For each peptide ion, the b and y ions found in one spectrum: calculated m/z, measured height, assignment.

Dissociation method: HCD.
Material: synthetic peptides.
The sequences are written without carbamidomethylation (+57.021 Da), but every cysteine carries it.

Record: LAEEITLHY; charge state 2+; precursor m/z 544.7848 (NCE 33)
```
182.081:11 "y_1"
185.128:60 "b_2"
314.171:11 "b_3"
319.140:100 "y_2"
323.682:4 "y_5^2+"
432.224:21 "y_3"
443.214:8 "b_4"
533.272:43 "y_4"
646.356:29 "y_5"
657.345:2 "b_6"
775.398:31 "y_6"
904.441:61 "y_7"
975.478:47 "y_8"
```

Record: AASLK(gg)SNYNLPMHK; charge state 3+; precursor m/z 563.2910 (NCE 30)
```
143.081:36 "b_2"
147.113:8 "y_1"
230.114:13 "b_3"
256.636:6 "y_4^2+"
284.172:27 "y_2"
415.212:6 "y_3"
512.265:100 "y_4"
552.269:8 "y_9^2+"
585.336:5 "b_5"
625.349:20 "y_5"
673.338:41 "y_10^2+"
729.880:11 "y_11^2+"
739.392:26 "y_6"
773.396:43 "y_12^2+"
786.410:5 "b_7"
902.455:12 "y_7"
949.474:4 "b_8"
1016.498:11 "y_8"
1103.530:26 "y_9"
```

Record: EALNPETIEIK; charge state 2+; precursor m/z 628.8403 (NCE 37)
```
147.113:15 "y_1"
201.087:57 "b_2"
260.197:24 "y_2"
314.171:8 "b_3"
389.239:17 "y_3"
415.237:24 "y_7^2+"
502.324:13 "y_4"
603.371:23 "y_5"
732.414:11 "y_6"
829.467:100 "y_7"
943.509:17 "y_8"
1056.594:5 "y_9"
```

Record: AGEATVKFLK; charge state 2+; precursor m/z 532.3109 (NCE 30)
```
129.066:47 "b_2"
147.113:53 "y_1"
258.108:69 "b_3"
260.197:16 "y_2"
329.146:17 "b_4"
368.242:7 "y_6^2+"
403.760:43 "y_7^2+"
407.265:28 "y_3"
430.193:10 "b_5"
468.282:37 "y_8^2+"
496.792:100 "y_9^2+"
529.262:2 "b_6"
535.360:36 "y_4"
634.429:33 "y_5"
657.357:2 "b_7"
735.476:90 "y_6"
804.425:26 "b_8"
806.513:86 "y_7"
917.509:31 "b_9"
935.556:22 "y_8"
992.578:16 "y_9"
```